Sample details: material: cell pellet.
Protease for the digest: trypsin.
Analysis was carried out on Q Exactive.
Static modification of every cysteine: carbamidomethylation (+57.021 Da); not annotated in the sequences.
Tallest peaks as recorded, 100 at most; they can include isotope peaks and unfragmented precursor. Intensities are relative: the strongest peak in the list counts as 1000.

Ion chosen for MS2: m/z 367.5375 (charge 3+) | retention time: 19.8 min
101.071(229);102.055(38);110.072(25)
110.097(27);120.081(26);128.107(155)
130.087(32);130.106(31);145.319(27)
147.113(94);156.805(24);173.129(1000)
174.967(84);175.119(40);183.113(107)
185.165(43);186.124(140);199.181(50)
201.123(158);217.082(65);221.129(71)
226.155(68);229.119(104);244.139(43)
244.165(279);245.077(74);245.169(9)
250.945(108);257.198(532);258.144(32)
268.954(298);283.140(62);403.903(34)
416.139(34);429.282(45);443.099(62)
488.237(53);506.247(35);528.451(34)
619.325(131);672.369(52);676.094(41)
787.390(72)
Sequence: TVLDENGKPK - 0.99
Measured neutral mass: 1099.591 Da
Fragment annotation: immonium E = 102.06, y1-NH3 = 130.09, y1 = 147.11, a2 = 173.13, b2-H2O = 183.11, b2 = 201.12, y2-H2O = 226.16, y2 = 244.17, y2 13C = 245.17, internal DENG = 416.14, y4 = 429.28, y6 = 672.37, y7 = 787.39